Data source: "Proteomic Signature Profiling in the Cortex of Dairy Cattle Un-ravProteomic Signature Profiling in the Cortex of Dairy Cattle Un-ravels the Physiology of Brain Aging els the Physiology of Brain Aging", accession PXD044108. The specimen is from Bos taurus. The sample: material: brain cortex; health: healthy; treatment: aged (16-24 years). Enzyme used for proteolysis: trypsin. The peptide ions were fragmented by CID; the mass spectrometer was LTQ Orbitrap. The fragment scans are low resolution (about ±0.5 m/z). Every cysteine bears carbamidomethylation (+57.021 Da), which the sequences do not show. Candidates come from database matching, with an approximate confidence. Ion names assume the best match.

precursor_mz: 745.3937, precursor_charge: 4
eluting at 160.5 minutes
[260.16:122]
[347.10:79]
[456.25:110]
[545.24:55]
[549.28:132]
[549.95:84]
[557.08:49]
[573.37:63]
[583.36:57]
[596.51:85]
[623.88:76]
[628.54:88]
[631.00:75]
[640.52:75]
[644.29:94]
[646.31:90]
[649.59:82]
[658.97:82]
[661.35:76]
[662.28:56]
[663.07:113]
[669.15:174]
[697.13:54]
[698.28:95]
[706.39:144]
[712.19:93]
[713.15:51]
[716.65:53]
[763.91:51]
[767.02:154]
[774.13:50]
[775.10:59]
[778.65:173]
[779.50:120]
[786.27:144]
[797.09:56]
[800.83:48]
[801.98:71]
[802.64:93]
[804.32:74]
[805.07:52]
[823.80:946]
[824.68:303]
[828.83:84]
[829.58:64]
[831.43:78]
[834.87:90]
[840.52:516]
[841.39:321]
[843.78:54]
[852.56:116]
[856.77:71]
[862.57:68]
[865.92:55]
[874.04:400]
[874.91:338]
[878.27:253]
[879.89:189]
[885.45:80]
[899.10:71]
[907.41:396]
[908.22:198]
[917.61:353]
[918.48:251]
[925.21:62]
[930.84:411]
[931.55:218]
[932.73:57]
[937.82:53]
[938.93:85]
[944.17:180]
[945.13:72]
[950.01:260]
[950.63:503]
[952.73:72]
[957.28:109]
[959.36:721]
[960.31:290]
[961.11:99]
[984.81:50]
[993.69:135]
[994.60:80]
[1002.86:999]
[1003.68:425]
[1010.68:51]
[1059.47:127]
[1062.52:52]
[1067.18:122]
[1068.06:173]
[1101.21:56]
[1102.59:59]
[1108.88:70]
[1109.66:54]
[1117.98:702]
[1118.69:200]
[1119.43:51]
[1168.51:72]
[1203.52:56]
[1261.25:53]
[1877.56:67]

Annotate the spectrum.
ion	m/z
y4	456.25
y6 +HL	706.39
y14++	775.10
y15++ +P	823.80
y16++ +T	874.04
y18++ +GL	959.36
y19++ +S	1002.86
y19+++	669.15
y20++ +E	1067.18
y21++ +T	1117.98
y22+++ +V	778.65
y24+++ +DA	840.52
y25+++ +I	878.27
y26+++ +S	907.41
b3 +MGA	260.16
b4 +S	347.10
b7 +IDA	646.31
b11	1062.52
b12 +G	1119.43
y19-H2O++	993.69
y17++ or y27+++	930.84
y28+++ or y18-H2O++	950.01

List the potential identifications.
{"MGASIDAVTESGLTPLHVASFMGHLPIVK": "very strong, 99%"}

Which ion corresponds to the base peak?
The peak at m/z 1002.86 comes from y19++, that is, the last 19 residues (SGLTPLHVASFMGHLPIVK), charge 2+.

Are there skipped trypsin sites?
No.